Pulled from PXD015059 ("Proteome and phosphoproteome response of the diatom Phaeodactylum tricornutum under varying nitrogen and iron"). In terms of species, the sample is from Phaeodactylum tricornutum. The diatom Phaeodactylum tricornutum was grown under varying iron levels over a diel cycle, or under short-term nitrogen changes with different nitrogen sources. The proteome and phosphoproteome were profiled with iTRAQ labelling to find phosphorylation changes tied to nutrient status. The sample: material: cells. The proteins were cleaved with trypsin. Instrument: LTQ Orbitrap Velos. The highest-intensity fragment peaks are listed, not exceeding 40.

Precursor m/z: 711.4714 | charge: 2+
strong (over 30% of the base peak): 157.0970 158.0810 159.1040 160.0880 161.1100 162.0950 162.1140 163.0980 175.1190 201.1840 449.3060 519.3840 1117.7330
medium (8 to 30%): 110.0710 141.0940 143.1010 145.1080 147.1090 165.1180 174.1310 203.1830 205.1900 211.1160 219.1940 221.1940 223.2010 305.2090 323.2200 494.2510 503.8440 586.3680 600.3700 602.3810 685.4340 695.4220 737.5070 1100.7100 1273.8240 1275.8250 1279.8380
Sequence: (itraq8)-K(itraq8)VGLIGAR
Confidence: highly likely, 90%
Alternatives: none close
Mods: an iTRAQ 8-plex tag on the N-terminus and an iTRAQ 8-plex tag on K1 | Theoretical neutral mass: 1420.9339 Da | Precursor mass error: -4.0 ppm | Matched intensity: 9% | Cleavages seen: 4 of 7 | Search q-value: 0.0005 | Source protein: 60S ribosomal protein L8 (PTTT1_LOCUS7106, A0A8J9X1P9) | Protein positions: 228-235 | Organism: Phaeodactylum tricornutum
Fragment annotation: y1 = 175.1190 | y7 = 685.4340 | y6 = 586.3680 | b1 = 737.5070 | b4^2+ = 503.8440